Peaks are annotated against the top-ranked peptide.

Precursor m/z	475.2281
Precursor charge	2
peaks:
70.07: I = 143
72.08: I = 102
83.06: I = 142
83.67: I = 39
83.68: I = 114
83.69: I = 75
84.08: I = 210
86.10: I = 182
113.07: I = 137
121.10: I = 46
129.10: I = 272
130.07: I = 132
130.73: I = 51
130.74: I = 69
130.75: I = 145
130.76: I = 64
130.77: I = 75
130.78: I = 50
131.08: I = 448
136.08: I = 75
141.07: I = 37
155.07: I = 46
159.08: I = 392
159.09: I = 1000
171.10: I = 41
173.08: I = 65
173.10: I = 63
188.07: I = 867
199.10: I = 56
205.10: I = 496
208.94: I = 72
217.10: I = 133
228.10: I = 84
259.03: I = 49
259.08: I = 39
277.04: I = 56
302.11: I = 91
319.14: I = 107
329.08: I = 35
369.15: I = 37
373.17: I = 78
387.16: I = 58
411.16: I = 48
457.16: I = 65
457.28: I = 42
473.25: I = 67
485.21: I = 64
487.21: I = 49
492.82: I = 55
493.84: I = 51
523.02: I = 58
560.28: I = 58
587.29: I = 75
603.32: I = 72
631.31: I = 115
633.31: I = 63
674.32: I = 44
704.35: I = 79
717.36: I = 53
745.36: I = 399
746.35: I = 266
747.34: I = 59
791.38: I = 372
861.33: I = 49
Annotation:
131.08,a2
141.07,b2-H2O
159.08,b2
159.09,imm W
205.10,y1
228.10,b3-H2O
302.11,y2-NH3
319.14,y2
473.25,b5
560.28,b6
603.32,a7
631.31,b7
633.31,y5
704.35,y6
717.36,a8
745.36,b8
791.38,y7
Top hit: ASSARSANW
P(correct): 0.99
Modifications: none; Monoisotopic mass: 948.4413 Da; Intensity explained: 45%; Species: Homo sapiens; Order not fixed by the main ion series: A1-S2

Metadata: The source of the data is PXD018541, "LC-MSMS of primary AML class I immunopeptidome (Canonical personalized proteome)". The material is from Homo sapiens. Sample details: material: leukemic blasts; clinical group: acute myeloid leukemia; extract: MHC class I peptides. Measurement was carried out with no protease digestion. These spectra were measured on Q Exactive HF.